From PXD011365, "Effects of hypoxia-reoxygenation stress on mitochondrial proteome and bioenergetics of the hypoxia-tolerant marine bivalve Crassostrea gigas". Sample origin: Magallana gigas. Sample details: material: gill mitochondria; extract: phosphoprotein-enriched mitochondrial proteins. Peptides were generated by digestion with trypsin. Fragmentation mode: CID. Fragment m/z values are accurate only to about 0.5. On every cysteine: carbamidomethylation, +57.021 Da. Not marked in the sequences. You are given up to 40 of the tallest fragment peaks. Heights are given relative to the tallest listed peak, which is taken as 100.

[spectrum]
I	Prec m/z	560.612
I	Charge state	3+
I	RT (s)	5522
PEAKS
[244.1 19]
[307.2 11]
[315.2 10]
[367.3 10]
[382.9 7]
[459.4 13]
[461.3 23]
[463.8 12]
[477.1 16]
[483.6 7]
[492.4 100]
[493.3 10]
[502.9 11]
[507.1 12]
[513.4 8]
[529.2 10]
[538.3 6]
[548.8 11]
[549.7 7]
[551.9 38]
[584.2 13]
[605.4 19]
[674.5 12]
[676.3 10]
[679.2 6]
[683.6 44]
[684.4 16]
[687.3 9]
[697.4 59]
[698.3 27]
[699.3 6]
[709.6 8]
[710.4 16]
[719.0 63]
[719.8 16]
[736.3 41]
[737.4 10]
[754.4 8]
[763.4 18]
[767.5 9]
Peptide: GWAPTAIGYSAQGLCK
Posterior probability: 0.99
Modified residues: only the fixed ones; Monoisotopic mass: 1678.8137 Da; Explained intensity: 68%; Residues whose order the peaks leave open: G1-W2, P4-T5, G13-L14
Peaks accounted for:
- y2, 307.2
- y4, 477.1
- y5, 605.4
- y6, 676.3
- y7, 763.4
- y8(2+), 463.8
- y9(2+), 492.4
- y10(2+), 548.8
- y13(2+), 683.6
- y14(2+), 719.0
- b2, 244.1
- b3, 315.2
- b5, 513.4
- b7, 697.4
- b8, 754.4
- b9(2+), 459.4
- b10(2+), 502.9
- b11(2+), 538.3
- b14(2+), 687.3
- b15(2+), 767.5
- y13-H2O(2+), 674.5
- b6 or y11(2+), 584.2
- b7 iso1, 698.3